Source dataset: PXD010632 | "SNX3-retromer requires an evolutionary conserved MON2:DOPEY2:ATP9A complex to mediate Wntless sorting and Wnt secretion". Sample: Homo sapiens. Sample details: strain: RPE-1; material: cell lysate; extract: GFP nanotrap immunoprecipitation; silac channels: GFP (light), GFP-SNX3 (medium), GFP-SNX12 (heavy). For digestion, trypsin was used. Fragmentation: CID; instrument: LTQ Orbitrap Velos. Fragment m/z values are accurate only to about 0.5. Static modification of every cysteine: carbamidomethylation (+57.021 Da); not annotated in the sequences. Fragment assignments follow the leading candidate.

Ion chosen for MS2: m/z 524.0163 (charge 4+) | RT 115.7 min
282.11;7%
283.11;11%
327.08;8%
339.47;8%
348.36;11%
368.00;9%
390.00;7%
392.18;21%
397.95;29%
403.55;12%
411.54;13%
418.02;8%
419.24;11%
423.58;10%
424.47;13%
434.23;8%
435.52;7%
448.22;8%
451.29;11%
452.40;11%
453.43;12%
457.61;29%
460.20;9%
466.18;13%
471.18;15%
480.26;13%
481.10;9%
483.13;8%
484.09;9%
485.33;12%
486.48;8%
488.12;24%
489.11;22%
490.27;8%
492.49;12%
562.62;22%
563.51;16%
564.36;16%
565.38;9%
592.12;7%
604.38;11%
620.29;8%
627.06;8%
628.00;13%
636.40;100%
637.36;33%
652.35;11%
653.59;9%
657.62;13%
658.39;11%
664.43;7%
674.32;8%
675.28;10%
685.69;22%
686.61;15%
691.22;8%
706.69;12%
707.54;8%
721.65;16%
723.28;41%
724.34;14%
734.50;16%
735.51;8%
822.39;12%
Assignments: 434.23 (y(3)-NH3); 448.22 (b(4)-H2O); 451.29 (y(3)); 466.18 (b(4)); 485.33 (b(8)++); 564.36 (y(4)); 636.40 (y(10)++); 652.35 (b(5)); 721.65 (y(12)++); 723.28 (b(6)); 724.34 (b(6) iso1); 734.50 (y(6)); 735.51 (y(6) iso1); 822.39 (b(7))
Ranked matches:
* AWHAWAVM[Oxidation]NFEAVLHYK[Label:2H(4)] 0.99
Modifications: oxidation on M8 and a SILAC label on K17
Calculated mass: 2092.0291 Da
Backbone bonds with an ion: 8 of 16
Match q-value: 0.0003
From protein: Serine/threonine-protein kinase mTOR (MTOR, P42345)
Observed mass: 2092.036 Da
Order taken from the database: A1-A4, N9-E11, A12-V13, H15-K17